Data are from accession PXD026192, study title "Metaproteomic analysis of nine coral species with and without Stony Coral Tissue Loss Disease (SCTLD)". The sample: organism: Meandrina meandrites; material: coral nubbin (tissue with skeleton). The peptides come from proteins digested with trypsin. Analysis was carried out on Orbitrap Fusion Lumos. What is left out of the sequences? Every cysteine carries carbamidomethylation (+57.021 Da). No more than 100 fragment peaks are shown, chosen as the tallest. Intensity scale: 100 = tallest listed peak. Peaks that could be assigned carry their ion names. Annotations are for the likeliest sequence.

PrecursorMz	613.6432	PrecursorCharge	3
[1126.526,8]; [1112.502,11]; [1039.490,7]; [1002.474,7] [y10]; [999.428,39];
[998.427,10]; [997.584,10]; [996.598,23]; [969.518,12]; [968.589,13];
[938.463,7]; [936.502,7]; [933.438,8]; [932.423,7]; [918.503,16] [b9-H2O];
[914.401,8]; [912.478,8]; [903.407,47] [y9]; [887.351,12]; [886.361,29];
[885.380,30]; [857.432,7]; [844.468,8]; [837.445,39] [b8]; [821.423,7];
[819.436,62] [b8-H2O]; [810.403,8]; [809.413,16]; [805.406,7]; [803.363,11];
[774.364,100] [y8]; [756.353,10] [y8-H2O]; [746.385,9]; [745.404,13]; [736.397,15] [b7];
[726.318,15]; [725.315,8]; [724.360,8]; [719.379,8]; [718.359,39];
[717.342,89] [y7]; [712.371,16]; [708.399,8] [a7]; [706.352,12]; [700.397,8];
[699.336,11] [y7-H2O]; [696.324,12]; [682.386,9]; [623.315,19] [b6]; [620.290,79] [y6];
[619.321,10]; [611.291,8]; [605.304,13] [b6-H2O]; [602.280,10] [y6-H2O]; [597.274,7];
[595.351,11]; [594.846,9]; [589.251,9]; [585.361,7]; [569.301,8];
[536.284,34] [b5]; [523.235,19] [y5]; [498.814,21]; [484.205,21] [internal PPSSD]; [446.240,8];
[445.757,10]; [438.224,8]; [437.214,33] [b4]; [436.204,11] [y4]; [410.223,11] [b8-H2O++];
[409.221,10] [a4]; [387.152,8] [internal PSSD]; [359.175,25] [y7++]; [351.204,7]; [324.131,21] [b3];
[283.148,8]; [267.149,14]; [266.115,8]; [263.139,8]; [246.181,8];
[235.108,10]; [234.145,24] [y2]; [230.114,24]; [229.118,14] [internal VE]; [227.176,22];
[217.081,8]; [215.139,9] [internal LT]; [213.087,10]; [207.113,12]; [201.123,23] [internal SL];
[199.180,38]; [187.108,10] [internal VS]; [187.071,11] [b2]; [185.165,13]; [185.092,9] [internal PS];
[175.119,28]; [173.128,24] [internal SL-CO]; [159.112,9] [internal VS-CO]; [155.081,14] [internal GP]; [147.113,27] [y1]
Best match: GEHLVSLTVEGPPSSDSK [0.99]
Calculated mass: 1837.9058 Da | Error: +1.1 ppm | Matched intensity: 52% | Cleavages seen: 15 of 17 | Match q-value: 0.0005 | Neutral mass: 1837.908 Da | Order taken from the database: G1-E2, S15-D16